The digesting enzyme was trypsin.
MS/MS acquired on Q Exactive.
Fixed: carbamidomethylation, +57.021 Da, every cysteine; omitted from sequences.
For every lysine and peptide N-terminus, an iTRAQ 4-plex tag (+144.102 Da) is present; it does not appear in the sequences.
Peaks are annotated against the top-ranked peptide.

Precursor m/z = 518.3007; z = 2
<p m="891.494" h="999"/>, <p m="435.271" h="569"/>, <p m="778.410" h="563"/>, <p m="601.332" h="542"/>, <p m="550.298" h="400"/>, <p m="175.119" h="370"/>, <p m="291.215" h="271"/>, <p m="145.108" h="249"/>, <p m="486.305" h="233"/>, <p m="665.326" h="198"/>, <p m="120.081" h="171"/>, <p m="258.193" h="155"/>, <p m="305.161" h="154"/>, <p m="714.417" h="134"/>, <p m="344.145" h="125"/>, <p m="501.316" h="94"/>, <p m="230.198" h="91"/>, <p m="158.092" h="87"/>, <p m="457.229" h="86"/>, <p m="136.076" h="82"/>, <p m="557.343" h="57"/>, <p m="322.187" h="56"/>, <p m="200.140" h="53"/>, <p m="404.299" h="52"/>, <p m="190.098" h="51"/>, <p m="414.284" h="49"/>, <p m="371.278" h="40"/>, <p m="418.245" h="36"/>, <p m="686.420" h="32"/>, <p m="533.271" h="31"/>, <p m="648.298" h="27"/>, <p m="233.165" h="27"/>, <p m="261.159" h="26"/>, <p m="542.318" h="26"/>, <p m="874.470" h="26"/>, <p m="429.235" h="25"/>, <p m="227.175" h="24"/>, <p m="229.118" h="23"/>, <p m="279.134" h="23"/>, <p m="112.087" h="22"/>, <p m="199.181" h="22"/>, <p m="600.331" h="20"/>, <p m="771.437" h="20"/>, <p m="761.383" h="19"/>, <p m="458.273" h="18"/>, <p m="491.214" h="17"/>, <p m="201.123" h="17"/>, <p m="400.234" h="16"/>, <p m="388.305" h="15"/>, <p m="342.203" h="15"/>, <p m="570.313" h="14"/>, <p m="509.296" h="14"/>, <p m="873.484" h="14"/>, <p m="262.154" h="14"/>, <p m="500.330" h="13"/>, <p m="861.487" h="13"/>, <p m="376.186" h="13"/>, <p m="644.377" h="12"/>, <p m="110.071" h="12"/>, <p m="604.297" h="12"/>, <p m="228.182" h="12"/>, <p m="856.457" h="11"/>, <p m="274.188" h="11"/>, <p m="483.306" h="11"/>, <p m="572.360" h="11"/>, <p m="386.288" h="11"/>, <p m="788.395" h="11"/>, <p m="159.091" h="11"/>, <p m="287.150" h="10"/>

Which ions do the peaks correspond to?
175.12 y1; 322.19 y2; 435.27 y3; 550.30 y4; 665.33 y5; 778.41 y6; 258.19 b1; 371.28 b2; 486.31 b3; 601.33 b4; 714.42 b5; 861.49 b6; 158.09 y1-NH3; 305.16 y2-NH3; 418.25 y3-NH3; 533.27 y4-NH3; 648.30 y5-NH3; 761.38 y6-NH3; 230.20 a1; 686.42 a5; 509.30 precursor-H2O++; 201.12 int LD-CO; 229.12 int LD; 233.17 int LF-CO; 261.16 int LF; 344.15 int LDD; 376.19 int DLF; 457.23 int LDDL; 491.21 int DDLF; 112.09 Imm-R-NH3; 120.08 Imm-F; 145.11 tag ion

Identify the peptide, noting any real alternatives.
LLDDLFR
Estimated confidence: 99%

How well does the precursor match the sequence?
Using the theoretical m/z of 518.3014, one obtains an error of -1.3 ppm.

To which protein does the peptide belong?
Apoptotic chromatin condensation inducer in the nucleus (Acin1, Q9JIX8), residues 1209 to 1215.